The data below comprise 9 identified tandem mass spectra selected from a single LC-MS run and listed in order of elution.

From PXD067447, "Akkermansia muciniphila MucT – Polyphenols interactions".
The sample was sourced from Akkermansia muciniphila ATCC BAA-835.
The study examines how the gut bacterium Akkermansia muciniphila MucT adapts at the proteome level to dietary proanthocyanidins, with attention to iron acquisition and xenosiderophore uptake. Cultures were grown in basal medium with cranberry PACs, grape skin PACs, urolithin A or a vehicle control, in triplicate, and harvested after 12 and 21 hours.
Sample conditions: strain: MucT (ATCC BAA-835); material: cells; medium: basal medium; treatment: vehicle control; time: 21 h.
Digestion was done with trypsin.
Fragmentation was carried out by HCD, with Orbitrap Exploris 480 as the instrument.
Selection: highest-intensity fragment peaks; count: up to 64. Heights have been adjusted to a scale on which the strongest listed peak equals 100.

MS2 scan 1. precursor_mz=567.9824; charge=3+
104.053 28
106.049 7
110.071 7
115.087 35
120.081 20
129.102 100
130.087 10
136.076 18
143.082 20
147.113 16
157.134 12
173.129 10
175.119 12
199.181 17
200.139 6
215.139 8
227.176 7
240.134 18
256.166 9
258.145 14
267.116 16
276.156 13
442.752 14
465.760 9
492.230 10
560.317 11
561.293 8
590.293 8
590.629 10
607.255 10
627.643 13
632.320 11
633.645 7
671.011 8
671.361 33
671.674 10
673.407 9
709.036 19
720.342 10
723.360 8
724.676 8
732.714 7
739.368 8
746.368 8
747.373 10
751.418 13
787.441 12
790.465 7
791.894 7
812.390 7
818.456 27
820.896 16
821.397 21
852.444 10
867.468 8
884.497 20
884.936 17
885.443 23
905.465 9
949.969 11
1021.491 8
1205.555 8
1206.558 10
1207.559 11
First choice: TVNRTVFPNLQEKR, 90%
Precursor mass error: -4.0 ppm; Residues the ladder does not order: T1-V2, N3-F7, Q11-K13
Interpreted peaks: 120.08 -> Imm-F, 173.13 -> a2, 175.12 -> y1, 442.75 -> y7^2, 560.32 -> y4, 673.41 -> y5, 751.42 -> y12^2, 787.44 -> y6, 818.46 -> b7, 867.47 -> y7-NH3, 884.50 -> y7
Probably mixed in: AALLEKYDVNKDGKLDSEEK, 4+, precursor 567.05. Ions: 143.08 -> b2, 147.11 -> y1, 256.17 -> b3, 276.16 -> y2, 492.23 -> y4, 607.26 -> y5, 720.34 -> y6, 905.47 -> y8

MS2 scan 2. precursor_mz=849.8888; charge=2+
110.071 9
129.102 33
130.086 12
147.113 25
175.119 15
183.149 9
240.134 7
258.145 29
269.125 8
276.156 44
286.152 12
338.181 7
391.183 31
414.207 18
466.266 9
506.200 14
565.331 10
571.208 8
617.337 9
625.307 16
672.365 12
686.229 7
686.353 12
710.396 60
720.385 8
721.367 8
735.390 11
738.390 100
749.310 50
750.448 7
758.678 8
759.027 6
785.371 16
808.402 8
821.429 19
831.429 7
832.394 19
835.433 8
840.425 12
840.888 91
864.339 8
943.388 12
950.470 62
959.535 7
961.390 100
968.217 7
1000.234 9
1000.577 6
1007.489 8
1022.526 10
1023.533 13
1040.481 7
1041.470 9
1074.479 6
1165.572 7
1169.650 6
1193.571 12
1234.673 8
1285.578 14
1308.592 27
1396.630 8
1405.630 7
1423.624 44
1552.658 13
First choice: ERQPNIPDGWDDEK, 99%
Precursor mass error: -0.9 ppm; Residues the ladder does not order: P4-N5
Interpreted peaks: 129.10 -> y1-H2O, 130.09 -> y1-NH3, 147.11 -> y1, 258.15 -> y2-H2O, 269.13 -> b2-NH3, 276.16 -> y2, 286.15 -> b2, 391.18 -> y3, 414.21 -> b3, 625.31 -> b5, 710.40 -> a6, 720.39 -> b6-H2O, 721.37 -> b6-NH3, 738.39 -> b6, 749.31 -> y6, 785.37 -> y13^2, 835.43 -> b7, 840.89 -> p-H2O^2, 864.34 -> y7, 943.39 -> y8-H2O, 950.47 -> b8, 961.39 -> y8, 1007.49 -> b9, 1074.48 -> y9, 1165.57 -> a10, 1193.57 -> b10, 1285.58 -> y11, 1308.59 -> b11, 1423.62 -> b12, 1552.66 -> b13

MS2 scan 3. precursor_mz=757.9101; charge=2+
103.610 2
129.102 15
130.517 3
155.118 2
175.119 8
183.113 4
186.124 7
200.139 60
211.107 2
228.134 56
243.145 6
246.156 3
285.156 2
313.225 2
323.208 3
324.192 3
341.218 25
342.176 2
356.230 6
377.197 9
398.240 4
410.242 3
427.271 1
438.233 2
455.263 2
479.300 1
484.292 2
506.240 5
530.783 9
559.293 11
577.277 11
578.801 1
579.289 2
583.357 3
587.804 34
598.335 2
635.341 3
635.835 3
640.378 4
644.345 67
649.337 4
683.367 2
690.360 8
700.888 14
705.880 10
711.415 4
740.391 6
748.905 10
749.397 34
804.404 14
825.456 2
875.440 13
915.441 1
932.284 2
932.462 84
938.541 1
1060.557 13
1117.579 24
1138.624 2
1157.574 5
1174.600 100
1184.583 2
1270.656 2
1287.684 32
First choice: NLLGGKGANLAEMAR, 99%
Precursor mass error: +1.4 ppm; Residues the ladder does not order: none
Interpreted peaks: 175.12 -> y1, 186.12 -> int GK, 200.14 -> a2, 211.11 -> b2-NH3, 228.13 -> b2, 243.15 -> int GGK, 246.16 -> y2, 313.23 -> a3, 323.21 -> b3-H2O, 324.19 -> b3-NH3, 341.22 -> b3, 356.23 -> int LGGK, 377.20 -> y3, 398.24 -> b4, 438.23 -> b5-NH3, 455.26 -> b5, 506.24 -> y4, 530.78 -> y10^2, 559.29 -> y11^2, 577.28 -> y5, 578.80 -> y12-H2O^2, 579.29 -> y12-NH3^2, 583.36 -> b6, 587.80 -> y12^2, 635.34 -> b13^2, 635.84 -> y13-NH3^2, 640.38 -> b7, 644.35 -> y13^2, 690.36 -> y6, 700.89 -> y14^2, 711.42 -> b8, 748.91 -> p-H2O^2, 749.40 -> p-NH3^2, 804.40 -> y7, 825.46 -> b9, 875.44 -> y8, 915.44 -> y9-NH3, 932.46 -> y9, 938.54 -> b10, 1060.56 -> y10, 1117.58 -> y11, 1138.62 -> b12, 1157.57 -> y12-NH3, 1174.60 -> y12, 1270.66 -> y13-NH3, 1287.68 -> y13

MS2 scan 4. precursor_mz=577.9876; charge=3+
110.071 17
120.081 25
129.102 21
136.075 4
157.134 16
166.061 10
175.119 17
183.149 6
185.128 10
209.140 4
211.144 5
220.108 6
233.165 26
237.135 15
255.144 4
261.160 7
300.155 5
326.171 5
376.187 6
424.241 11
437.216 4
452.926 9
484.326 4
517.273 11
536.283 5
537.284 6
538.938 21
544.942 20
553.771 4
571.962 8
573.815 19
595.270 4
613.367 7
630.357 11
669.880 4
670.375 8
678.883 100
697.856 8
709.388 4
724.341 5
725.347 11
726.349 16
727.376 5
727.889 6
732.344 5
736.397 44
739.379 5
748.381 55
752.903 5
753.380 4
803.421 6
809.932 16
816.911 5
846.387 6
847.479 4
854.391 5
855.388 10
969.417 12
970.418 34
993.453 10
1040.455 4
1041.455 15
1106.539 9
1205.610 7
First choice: LFDPLIADAKTSERR, 99%
Precursor mass error: +5.4 ppm; Residues the ladder does not order: A7-D8, A9-R14
Interpreted peaks: 120.08 -> Imm-F, 175.12 -> y1, 183.15 -> int PL-CO, 211.14 -> int PL, 233.17 -> a2, 261.16 -> b2, 326.17 -> int DPL, 376.19 -> b3, 424.24 -> y7^2, 452.93 -> y12^3, 517.27 -> y9^2, 573.82 -> y10^2, 630.36 -> y11^2, 669.88 -> y12-H2O^2, 670.38 -> y12-NH3^2, 678.88 -> y12^2, 727.89 -> y13-NH3^2, 736.40 -> y13^2, 809.93 -> y14^2, 847.48 -> y7
Probably mixed in: LADEGMVFDR, 2+, precursor 576.77. Ions: 185.13 -> b2, 300.16 -> b3, 437.22 -> y3, 536.28 -> y4, 724.34 -> y6

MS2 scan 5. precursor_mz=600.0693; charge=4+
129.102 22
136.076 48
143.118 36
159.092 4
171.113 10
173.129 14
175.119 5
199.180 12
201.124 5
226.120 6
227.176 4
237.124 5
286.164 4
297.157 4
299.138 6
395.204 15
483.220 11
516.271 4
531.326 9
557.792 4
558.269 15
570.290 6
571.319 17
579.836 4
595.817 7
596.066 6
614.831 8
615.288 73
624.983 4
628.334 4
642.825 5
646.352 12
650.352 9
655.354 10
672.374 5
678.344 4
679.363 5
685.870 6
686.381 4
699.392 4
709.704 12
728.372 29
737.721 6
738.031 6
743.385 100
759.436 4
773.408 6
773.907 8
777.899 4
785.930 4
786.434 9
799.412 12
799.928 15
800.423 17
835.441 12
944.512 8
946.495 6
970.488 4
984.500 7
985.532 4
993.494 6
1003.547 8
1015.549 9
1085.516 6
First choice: FGRWKNITPQAADIALGYYGR, 99%
Precursor mass error: +3.8 ppm; Residues the ladder does not order: F1-T8, P9-Q10, Y19-G20
Interpreted peaks: 136.08 -> Imm-Y, 143.12 -> int LG-CO, 159.09 -> Imm-W, 171.11 -> int LG, 175.12 -> y1, 226.12 -> int PQ, 297.16 -> int PQA, 395.20 -> y3, 483.22 -> int PQAAD, 558.27 -> y4, 595.82 -> p-NH3^4, 596.07 -> p-NH3^4+i, 614.83 -> b10^2, 615.29 -> y5, 650.35 -> b11^2, 685.87 -> b12^2, 728.37 -> y6, 743.39 -> b13^2, 799.41 -> y7, 799.93 -> b14^2, 800.42 -> b14^2+i, 835.44 -> b15^2, 985.53 -> b8-H2O, 1003.55 -> b8

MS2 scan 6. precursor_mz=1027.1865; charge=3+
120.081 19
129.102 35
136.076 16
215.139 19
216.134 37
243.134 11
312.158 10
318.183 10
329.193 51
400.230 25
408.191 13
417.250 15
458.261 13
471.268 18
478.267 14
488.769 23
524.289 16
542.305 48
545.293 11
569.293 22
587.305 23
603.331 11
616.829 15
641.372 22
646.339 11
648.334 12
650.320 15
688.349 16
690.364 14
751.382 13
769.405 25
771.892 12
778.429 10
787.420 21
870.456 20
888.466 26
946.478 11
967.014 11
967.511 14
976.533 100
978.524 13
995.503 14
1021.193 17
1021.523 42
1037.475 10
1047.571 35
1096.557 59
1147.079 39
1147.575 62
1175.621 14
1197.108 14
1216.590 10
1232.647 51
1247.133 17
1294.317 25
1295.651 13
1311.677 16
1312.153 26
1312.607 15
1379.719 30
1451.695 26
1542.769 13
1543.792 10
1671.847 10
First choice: EISKETVTPYFIEYFGQAPTHVAAAPGR, 99%
Precursor mass error: -2.4 ppm; Residues the ladder does not order: E1-I2, S3-K4, P9-F11, I12-E13, P19-T20, P26-R28
Interpreted peaks: 120.08 -> Imm-F, 136.08 -> Imm-Y, 215.14 -> a2, 216.13 -> int SK, 243.13 -> b2, 312.16 -> b3-H2O, 329.19 -> y3, 400.23 -> y4, 408.19 -> int PYF, 458.26 -> b4, 471.27 -> y5, 488.77 -> y10^2, 524.29 -> y11^2, 542.31 -> y6, 569.29 -> b5-H2O, 587.31 -> b5, 616.83 -> y13^2, 641.37 -> y7, 648.33 -> b11^2, 650.32 -> int PYFIE, 688.35 -> b6, 690.36 -> y14^2, 771.89 -> y15^2, 778.43 -> y8, 787.42 -> b7, 870.46 -> b8-H2O, 888.47 -> b8, 946.48 -> y26^3, 967.51 -> b9-H2O, 976.53 -> y10, 1021.19 -> p-H2O^3, 1021.52 -> p-NH3^3, 1047.57 -> y11, 1096.56 -> y20^2, 1147.08 -> y21^2, 1147.58 -> y21^2+i, 1175.62 -> y12, 1232.65 -> y13, 1247.13 -> y23^2, 1295.65 -> b11, 1379.72 -> y14, 1542.77 -> y15

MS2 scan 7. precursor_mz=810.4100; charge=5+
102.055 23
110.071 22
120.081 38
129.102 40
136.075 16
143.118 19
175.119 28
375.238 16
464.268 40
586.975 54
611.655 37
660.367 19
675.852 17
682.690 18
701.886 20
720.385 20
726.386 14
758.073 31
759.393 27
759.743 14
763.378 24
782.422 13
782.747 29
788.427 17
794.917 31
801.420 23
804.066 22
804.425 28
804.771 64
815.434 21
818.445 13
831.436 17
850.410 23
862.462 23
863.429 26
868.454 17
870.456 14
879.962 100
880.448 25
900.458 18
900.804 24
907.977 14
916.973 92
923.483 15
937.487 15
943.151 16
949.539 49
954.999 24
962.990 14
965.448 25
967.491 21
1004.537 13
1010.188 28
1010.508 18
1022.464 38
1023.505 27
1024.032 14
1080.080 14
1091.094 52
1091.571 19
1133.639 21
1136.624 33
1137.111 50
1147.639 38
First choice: AVTAALAKIAEAEHEKGNPFQVSVFTGASTGDSCDGILSR, 90%
Precursor mass error: +3.2 ppm; Residues the ladder does not order: A1-Q21, V24-F25, T26-T30, D35-I37, L38-S39
Interpreted peaks: 102.06 -> Imm-E, 110.07 -> Imm-H, 120.08 -> Imm-F, 143.12 -> a2, 175.12 -> y1, 375.24 -> y3, 660.37 -> y6, 726.39 -> b21^3, 759.39 -> b22^3, 763.38 -> y7, 788.43 -> b23^3, 850.41 -> y8, 870.46 -> b25^3, 965.45 -> y9, 1022.46 -> y10, 1080.08 -> b21-H2O^2

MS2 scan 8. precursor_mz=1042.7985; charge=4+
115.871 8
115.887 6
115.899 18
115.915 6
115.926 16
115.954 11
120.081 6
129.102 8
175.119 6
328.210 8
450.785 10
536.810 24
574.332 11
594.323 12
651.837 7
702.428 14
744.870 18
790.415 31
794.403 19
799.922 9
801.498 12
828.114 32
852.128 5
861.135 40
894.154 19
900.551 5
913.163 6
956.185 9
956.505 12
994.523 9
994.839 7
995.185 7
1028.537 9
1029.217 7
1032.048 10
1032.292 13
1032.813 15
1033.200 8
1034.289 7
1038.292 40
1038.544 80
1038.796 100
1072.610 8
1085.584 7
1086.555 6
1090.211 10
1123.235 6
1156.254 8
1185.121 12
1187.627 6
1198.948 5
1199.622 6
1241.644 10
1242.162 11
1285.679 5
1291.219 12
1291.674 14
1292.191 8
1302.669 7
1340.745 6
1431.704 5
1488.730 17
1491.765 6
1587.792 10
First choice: TVNFVRRPDELRDELTALGADLVVGEDDGDVVKNTLAR, 90%
Precursor mass error: +2.1 ppm; Residues the ladder does not order: T1-D9, E10-D13, E14-D21, G29-D30, N34-A37
Interpreted peaks: 120.08 -> Imm-F, 175.12 -> y1, 450.79 -> y8^2, 536.81 -> y10^2, 574.33 -> y5, 594.32 -> y11^2, 651.84 -> y12^2, 702.43 -> y6, 744.87 -> y14^2, 790.42 -> b21^3, 794.40 -> y15^2, 799.92 -> b13^2, 801.50 -> y7, 828.11 -> b22^3, 861.14 -> b23^3, 894.15 -> b24^3, 900.55 -> y8, 913.16 -> b25^3, 956.19 -> b26^3, 994.52 -> b27^3, 1028.54 -> y29^3, 1038.29 -> p-H2O^4, 1038.54 -> p-NH3^4, 1038.80 -> p-NH3^4+i, 1072.61 -> y10, 1085.58 -> b9, 1090.21 -> b30^3, 1123.24 -> b31^3, 1156.25 -> b32^3, 1185.12 -> b21^2, 1187.63 -> y11, 1198.95 -> b33^3, 1241.64 -> b22^2, 1285.68 -> y25^2, 1302.67 -> y12, 1340.75 -> b24^2, 1431.70 -> y13, 1488.73 -> y14, 1587.79 -> y15

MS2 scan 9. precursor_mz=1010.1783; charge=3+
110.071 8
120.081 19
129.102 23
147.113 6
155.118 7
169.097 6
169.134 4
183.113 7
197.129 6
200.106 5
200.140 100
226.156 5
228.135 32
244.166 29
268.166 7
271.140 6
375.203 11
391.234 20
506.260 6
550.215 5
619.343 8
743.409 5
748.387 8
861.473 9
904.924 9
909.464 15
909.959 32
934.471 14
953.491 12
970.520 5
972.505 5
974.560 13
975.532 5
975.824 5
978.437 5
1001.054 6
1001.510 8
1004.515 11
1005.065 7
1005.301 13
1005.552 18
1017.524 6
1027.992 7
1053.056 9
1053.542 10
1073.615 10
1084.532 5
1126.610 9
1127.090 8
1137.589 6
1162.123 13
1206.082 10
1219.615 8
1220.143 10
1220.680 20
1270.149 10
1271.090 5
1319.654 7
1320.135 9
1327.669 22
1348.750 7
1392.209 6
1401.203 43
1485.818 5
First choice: NIFDTDAFAKYAADHQFVLLELDFPK, 99%
Precursor mass error: +3.7 ppm; Residues the ladder does not order: N1-I2, Y11-D14
Interpreted peaks: 110.07 -> Imm-H, 120.08 -> Imm-F, 129.10 -> y1-H2O, 147.11 -> y1, 200.14 -> a2, 226.16 -> y2-H2O, 228.14 -> b2, 244.17 -> y2, 375.20 -> b3, 391.23 -> y3, 506.26 -> y4, 619.34 -> y5, 743.41 -> y12^2, 748.39 -> y6, 861.47 -> y7, 904.92 -> b16^2, 934.47 -> y24^3, 953.49 -> y16^2, 974.56 -> y8, 978.44 -> b17^2, 1004.52 -> p-NH3^3, 1017.52 -> y17^2, 1027.99 -> b18^2, 1053.06 -> y18^2, 1073.62 -> y9, 1084.53 -> b19^2, 1126.61 -> y19^2, 1162.12 -> y20^2, 1219.62 -> y21^2, 1220.68 -> y10, 1270.15 -> y22^2, 1319.65 -> b23^2, 1327.67 -> y23^2, 1348.75 -> y11, 1392.21 -> y24-H2O^2, 1401.20 -> y24^2, 1485.82 -> y12